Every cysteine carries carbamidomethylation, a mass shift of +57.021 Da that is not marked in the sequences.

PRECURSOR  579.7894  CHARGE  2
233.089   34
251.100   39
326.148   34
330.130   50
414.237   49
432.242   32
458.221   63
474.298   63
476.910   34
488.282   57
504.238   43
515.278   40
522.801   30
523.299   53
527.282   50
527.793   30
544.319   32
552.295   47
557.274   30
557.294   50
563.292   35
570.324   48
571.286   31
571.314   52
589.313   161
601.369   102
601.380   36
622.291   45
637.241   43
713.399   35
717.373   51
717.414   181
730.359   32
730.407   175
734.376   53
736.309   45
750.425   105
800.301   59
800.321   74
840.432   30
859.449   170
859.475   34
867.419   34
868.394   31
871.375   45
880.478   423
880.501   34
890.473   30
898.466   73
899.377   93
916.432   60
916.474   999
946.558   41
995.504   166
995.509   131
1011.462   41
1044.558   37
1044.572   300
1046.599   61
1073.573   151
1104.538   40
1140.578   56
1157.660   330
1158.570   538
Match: YDYKDDVLK
Estimated confidence: 99%
Close rivals: none
Mods: none; Chemical formula: C53H79N11O18; Error: +3.3 ppm; Backbone bonds with an ion: 6 of 8; Order not fixed by the main ion series: L8-K9
Fragment assignments: y5+ at 589.31, y6+ at 717.41, y7+ at 880.48, y8+ at 995.50, b6+ at 800.30, b7+ at 899.38, y5-H2O+ at 571.31, a2+ at 251.10, p+ at 1158.57, internal-DDV at 330.13, internal-KDDV at 458.22
Further peaks fit a co-eluting peptide: LKGEELALER (2+, m/z 579.33): y4+ at 488.28, b5+ at 557.29, y5+ at 601.37, y6+ at 730.41, y7+ at 859.45, y8+ at 916.47, y9+ at 1044.57

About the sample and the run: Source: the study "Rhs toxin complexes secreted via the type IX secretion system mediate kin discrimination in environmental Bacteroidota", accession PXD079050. Organism of origin: Chryseobacterium nematophagum. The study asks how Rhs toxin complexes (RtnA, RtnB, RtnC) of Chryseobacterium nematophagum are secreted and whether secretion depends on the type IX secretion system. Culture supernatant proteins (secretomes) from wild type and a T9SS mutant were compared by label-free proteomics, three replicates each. Experimental condition: material: culture supernatant (secreted proteins); time: overnight culture; extract: TCA precipitation. The digesting enzyme was trypsin. The instrument in this experiment was timsTOF HT.